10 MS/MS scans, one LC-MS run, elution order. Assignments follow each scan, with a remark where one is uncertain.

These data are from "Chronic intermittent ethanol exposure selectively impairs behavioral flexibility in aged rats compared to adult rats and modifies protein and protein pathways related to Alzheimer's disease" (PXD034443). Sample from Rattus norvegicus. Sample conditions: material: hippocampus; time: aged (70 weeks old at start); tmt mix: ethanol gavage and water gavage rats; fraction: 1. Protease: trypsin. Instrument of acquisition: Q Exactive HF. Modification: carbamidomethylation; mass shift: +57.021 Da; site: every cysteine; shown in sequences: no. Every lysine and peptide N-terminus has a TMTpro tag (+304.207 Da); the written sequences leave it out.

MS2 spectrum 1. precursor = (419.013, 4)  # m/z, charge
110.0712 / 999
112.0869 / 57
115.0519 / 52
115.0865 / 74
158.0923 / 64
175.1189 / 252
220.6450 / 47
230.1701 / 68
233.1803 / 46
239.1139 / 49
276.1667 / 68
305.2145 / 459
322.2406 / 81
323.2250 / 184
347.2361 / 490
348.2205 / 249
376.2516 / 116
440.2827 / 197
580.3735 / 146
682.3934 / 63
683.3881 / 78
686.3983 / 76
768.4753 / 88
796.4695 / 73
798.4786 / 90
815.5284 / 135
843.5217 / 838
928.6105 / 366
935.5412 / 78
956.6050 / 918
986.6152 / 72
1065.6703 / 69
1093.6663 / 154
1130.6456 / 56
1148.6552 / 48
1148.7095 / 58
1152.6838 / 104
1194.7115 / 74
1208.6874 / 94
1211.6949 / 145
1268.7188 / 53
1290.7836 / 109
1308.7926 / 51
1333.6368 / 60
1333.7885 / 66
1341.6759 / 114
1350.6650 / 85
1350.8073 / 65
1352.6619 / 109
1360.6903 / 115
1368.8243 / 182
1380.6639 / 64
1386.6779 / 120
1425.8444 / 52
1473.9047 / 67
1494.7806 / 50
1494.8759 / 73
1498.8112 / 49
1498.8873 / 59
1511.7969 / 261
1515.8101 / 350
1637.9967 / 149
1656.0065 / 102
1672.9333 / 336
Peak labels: no assignments
ID: no confident match

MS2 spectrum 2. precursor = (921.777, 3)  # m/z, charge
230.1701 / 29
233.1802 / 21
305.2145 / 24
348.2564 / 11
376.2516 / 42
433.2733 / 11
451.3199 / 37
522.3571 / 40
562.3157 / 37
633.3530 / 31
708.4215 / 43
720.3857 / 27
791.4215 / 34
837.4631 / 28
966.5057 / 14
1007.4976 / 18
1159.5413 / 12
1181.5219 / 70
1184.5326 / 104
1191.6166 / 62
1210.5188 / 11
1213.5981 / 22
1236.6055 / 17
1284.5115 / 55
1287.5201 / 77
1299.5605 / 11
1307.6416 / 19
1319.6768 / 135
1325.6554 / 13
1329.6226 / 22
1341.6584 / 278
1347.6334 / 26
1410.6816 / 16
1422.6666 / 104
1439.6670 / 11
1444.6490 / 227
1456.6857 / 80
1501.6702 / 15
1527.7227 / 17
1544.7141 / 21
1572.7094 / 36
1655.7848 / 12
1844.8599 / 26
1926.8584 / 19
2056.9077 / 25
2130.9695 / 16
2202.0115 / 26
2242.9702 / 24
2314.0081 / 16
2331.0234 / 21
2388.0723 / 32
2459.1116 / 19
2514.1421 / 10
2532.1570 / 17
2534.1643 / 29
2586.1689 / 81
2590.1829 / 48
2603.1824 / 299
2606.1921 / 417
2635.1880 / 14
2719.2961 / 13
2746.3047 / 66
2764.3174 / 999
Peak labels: no assignments
ID: no peptide assigned

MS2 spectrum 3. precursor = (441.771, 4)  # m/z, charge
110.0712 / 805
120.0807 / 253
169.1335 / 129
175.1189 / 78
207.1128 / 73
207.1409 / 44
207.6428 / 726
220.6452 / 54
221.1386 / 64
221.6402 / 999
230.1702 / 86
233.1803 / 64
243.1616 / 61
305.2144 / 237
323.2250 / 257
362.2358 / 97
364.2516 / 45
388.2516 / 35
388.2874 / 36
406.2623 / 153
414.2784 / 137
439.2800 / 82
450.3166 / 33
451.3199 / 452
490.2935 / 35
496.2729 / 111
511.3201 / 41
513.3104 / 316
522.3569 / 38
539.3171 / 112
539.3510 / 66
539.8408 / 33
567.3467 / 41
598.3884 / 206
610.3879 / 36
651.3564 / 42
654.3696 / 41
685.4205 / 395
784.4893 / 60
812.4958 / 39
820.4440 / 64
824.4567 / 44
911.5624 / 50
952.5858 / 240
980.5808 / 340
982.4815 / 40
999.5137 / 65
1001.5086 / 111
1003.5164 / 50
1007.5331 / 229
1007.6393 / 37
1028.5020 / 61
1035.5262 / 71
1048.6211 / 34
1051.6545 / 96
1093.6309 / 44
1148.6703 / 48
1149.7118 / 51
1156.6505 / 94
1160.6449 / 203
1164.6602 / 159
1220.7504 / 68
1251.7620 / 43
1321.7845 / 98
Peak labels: no assignments
ID: not identified

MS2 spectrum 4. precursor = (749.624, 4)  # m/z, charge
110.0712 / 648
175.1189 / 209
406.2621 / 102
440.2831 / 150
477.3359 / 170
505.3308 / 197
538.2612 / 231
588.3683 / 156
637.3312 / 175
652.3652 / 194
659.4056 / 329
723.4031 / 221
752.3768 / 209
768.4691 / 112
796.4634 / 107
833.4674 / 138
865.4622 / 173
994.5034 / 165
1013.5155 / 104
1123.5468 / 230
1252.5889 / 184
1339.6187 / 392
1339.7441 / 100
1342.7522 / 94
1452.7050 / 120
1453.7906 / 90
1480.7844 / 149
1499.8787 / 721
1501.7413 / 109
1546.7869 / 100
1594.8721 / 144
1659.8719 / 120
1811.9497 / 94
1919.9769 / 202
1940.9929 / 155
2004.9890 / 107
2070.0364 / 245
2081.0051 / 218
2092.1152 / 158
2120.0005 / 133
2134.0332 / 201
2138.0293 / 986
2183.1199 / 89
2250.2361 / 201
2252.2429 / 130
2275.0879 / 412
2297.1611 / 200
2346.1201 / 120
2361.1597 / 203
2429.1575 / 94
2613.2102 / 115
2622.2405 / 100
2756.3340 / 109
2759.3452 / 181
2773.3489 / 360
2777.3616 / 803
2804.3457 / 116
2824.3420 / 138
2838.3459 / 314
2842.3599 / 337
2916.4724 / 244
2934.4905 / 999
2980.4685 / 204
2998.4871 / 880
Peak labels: no assignments
ID: none found

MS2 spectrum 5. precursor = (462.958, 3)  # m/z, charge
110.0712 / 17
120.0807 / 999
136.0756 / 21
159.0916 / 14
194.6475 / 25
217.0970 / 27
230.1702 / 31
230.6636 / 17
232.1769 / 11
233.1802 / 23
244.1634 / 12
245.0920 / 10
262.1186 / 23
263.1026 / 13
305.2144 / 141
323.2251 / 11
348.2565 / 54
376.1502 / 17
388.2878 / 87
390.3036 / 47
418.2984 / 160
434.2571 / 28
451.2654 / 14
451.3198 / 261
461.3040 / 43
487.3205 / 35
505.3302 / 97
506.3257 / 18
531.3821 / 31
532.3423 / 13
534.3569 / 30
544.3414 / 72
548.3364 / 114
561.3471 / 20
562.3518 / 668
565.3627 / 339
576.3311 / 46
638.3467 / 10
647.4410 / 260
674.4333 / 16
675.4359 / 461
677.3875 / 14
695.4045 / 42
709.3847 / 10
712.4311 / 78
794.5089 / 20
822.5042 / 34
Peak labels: y1+ (451.3198) | y2+ (565.3627) | y3+ (712.4311) | b1+ (418.2984) | b2+ (505.3302) | b3+ (562.3518) | b4+ (675.4359) | b5+ (822.5042) | y2-NH3+ (548.3364) | y3-NH3+ (695.4045) | b2-H2O+ (487.3205) | b3-H2O+ (544.3414) | a1+ (390.3036) | a3+ (534.3569) | a4+ (647.4410) | a5+ (794.5089) | internal FN (262.1186) | immonium F (120.0807) | cleaved tag (305.2144)
ID: LSGLFNK
Match probability: 0.90
Formula: C52[13C]14H109N11[15N]4O16
Theoretical neutral mass: 1385.8528 Da

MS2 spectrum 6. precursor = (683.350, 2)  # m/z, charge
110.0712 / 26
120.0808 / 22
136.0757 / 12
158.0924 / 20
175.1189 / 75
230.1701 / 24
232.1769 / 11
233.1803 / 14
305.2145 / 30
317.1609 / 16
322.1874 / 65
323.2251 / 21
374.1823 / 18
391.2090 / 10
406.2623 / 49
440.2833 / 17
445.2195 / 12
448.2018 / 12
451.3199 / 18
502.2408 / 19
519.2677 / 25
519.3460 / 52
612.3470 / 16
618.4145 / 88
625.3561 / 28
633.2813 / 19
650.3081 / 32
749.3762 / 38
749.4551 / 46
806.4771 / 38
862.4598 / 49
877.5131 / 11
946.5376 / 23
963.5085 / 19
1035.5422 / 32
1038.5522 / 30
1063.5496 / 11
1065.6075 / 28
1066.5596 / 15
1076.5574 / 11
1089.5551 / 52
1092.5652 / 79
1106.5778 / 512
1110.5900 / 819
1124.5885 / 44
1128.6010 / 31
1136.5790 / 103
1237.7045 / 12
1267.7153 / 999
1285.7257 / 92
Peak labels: no assignments
ID: unknown

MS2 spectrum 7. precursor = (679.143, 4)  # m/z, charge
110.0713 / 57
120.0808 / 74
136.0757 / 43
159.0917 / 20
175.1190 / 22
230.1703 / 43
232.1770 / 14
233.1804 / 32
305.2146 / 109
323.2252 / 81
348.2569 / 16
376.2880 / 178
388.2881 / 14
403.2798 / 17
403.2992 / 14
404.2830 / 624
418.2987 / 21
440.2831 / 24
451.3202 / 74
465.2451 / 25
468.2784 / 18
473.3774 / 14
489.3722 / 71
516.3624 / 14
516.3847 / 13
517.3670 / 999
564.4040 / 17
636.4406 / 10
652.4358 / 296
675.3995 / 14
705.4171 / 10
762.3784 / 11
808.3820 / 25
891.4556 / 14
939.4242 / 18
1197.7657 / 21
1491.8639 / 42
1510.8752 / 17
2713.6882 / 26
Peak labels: no assignments
ID: no peptide assigned

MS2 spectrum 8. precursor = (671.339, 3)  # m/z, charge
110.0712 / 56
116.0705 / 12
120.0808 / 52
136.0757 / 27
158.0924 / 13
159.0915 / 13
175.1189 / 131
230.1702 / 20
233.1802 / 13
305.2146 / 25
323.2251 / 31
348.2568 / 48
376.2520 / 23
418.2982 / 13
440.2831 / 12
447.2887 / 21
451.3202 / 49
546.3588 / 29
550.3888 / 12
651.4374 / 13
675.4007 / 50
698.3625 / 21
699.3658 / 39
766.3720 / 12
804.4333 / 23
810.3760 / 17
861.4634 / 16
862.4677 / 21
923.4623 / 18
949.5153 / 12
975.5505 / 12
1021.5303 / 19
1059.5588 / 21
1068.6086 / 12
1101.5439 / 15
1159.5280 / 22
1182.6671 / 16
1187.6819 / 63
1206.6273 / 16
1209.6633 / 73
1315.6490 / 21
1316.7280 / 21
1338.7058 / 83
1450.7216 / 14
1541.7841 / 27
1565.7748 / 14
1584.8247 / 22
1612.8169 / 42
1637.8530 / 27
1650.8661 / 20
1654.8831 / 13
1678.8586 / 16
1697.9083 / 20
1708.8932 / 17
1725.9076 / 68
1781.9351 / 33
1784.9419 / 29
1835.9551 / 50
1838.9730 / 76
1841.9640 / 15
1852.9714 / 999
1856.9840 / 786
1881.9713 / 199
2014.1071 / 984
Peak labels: no assignments
ID: no confident match

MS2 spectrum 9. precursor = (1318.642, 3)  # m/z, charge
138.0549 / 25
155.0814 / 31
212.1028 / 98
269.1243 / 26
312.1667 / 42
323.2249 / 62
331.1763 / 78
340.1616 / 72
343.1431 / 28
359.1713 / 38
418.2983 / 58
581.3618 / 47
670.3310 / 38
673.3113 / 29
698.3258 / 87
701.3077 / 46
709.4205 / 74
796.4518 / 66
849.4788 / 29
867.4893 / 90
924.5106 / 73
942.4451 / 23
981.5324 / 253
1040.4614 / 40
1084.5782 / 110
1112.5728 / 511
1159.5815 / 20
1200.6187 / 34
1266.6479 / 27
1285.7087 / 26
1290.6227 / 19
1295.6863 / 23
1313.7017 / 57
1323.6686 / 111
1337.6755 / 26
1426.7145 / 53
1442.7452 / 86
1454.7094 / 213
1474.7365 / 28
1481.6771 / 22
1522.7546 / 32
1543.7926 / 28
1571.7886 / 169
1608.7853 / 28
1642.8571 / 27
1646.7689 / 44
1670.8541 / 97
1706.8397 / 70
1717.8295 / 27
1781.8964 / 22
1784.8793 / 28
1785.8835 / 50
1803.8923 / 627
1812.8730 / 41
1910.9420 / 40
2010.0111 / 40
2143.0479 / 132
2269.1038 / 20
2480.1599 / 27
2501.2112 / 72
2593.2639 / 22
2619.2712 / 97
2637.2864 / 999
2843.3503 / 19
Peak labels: no assignments
ID: no reliable match

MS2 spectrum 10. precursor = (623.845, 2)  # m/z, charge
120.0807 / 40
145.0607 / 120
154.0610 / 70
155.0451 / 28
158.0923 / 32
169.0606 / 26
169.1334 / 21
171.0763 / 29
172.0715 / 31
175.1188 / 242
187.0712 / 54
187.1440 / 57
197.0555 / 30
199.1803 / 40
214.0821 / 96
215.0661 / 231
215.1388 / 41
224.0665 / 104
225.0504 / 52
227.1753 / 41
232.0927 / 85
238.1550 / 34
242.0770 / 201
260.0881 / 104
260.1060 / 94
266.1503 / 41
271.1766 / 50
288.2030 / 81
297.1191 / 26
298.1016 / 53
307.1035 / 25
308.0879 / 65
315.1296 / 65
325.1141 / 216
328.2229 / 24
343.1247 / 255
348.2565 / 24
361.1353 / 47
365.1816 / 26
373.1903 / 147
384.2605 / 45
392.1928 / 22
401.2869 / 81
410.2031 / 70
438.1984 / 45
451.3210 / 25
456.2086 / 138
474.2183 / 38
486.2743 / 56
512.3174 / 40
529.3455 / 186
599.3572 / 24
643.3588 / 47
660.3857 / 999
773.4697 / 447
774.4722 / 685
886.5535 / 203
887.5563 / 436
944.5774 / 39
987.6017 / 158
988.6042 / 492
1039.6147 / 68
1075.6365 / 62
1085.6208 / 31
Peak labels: no assignments
ID: no reliable match